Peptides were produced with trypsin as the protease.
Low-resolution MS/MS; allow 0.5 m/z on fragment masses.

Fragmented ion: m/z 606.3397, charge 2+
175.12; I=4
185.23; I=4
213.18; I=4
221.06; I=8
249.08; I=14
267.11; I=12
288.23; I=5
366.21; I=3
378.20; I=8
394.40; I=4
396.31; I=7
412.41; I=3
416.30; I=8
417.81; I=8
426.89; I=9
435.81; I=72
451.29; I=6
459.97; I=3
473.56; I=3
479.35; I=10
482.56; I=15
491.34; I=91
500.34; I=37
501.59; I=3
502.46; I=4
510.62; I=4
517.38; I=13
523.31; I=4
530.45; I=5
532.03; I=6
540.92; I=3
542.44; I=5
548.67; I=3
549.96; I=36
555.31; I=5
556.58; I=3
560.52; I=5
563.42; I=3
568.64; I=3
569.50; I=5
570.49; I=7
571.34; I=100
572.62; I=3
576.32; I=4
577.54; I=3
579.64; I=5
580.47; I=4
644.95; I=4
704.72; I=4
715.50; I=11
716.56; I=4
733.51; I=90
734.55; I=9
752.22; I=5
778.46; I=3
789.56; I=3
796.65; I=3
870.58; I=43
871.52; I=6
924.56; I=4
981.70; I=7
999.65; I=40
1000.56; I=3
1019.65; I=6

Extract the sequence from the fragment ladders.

In neutral form, the 2+ precursor at m/z 606.3397 has a mass of 1210.665 Da.

y ladder, read from the C-terminal end, beginning with water plus a proton (19.018):
y1 175.12: +156.10 = R
y2 288.23: +113.11 = L/I
y3 416.30: +128.07 = K/Q
y4 517.38: +101.08 = T
y6 733.51: +216.13 = maybe D + T, or E + S; order not shown
y7 870.58: +137.07 = H
y8 999.65: +129.07 = E
Spacing between the final y ion and MH+: 212.02 = maybe D + P, or L/I + V; order not shown

b series, N-terminal residue first, counted from a proton (1.007):
b2 213.18: +212.17 = maybe D + P, or L/I + V; order not shown
b4 479.35: +266.17 = maybe E + H; order not shown
b(n) 924.56: +445.21 = a stretch of undetermined residues
Gap between the last b ion and the whole peptide (MH+, less water): 269.10 = maybe L/I + R; order not shown

Result: {212.17}EH{216.13}T(K/Q)LR, incomplete where a mass is shown. I and L are not distinguished.

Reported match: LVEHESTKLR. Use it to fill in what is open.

212.17 = LV (calculated 212.152)
216.13 = ES (calculated 216.075)
The peptide's calculated mass is 1210.667 Da.

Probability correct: 99%
Fragment matches: 175.12 (y1); 288.23 (y2); 416.30 (y3); 517.38 (y4); 733.51 (y6); 870.58 (y7); 435.81 (y7 2+); 999.65 (y8); 500.34 (y8 2+); 549.96 (y9 2+); 213.18 (b2); 479.35 (b4); 924.56 (b8); 715.50 (y6-H2O); 426.89 (y7-H2O 2+); 491.34 (y8-H2O 2+); 778.46 (b7-H2O); 1019.65 (b9-H2O); 185.23 (a2); 451.29 (a4); 734.55 (y6 13C); 871.52 (y7 13C); 1000.56 (y8 13C)